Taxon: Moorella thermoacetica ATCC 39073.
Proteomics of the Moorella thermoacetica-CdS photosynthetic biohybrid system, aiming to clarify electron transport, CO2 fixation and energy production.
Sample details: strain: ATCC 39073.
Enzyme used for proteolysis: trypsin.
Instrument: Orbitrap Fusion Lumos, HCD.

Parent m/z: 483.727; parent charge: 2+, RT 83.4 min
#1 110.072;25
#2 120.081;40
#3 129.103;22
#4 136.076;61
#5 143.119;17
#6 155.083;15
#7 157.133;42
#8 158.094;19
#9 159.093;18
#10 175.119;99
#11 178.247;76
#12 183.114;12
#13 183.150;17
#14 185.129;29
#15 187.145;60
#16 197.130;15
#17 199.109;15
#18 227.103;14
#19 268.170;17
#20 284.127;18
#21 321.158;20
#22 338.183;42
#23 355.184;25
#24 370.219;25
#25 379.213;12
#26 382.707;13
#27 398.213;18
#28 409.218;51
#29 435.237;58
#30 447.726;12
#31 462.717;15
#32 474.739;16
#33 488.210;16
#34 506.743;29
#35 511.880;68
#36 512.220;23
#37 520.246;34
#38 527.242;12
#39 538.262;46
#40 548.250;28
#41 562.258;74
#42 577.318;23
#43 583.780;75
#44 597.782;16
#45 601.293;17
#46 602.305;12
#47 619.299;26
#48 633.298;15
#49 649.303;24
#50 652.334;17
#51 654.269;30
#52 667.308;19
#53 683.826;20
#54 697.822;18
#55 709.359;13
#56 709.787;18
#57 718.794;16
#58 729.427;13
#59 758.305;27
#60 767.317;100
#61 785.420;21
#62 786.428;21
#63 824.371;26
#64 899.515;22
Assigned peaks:
175.119,y1
652.334,y5
709.359,y6
355.184,y6++
824.371,y7
158.094,y1-NH3
538.262,y4-NH3
110.072,H immonium
159.093,W immonium
Peptide call: AADGPGHWR - 90%
Monoisotopic mass: 965.4468 Da; Explained intensity: 15%; Backbone bonds with an ion: 4 of 8